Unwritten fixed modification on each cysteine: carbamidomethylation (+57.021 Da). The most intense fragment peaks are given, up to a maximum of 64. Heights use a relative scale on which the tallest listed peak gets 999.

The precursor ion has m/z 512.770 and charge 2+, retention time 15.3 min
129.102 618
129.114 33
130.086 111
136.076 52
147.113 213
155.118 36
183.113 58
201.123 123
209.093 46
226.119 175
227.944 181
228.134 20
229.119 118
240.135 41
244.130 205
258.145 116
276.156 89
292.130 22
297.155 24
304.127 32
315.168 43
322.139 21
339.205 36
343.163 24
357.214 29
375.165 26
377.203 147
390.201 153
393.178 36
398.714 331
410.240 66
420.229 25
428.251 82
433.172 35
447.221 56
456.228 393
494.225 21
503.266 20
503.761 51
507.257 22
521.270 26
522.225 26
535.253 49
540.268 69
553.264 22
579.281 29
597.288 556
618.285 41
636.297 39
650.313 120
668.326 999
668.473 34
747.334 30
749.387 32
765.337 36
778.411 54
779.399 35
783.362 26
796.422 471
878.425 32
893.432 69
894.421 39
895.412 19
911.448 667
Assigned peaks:
y1: 147.113
y2: 276.156
y3: 377.203
y4: 540.268
y5: 597.288
y6: 668.326
y7: 796.422
y7 2+: 398.714
y8: 911.448
y8 2+: 456.228
b2: 229.119
b3: 357.214
b4: 428.251
b7: 749.387
b8: 878.425
y1-H2O: 129.102
y1-NH3: 130.086
y2-H2O: 258.145
y5-H2O: 579.281
y6-H2O: 650.313
y7-H2O: 778.411
y7-NH3: 779.399
y7-NH3 2+: 390.201
y8-H2O: 893.432
y8-NH3: 894.421
y8-H2O 2+: 447.221
b3-H2O: 339.205
b4-H2O: 410.240
a2: 201.123
p-H2O 2+: 503.761
int. DK: 244.130
int. AGY: 292.130
int. GYT-H2O: 304.127
int. DKA: 315.168
int. GYT: 322.139
int. AGYT: 393.178
Imm-Y: 136.076
Putative peptide: IDKAGYTEK
ID confidence: 99%
Monoisotopic mass: 1023.5237 Da
Explained intensity: 85%
Precursor neutral mass: 1023.525 Da
Peptide ends: one end was not made by the enzyme

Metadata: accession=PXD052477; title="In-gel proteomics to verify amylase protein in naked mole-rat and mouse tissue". The study's record names Mus musculus and Heterocephalus glaber. Recorded for this sample: extract: in-gel tryptic digest. The digestion used trypsin. Spectra were recorded on Orbitrap Exploris 480 using HCD fragmentation.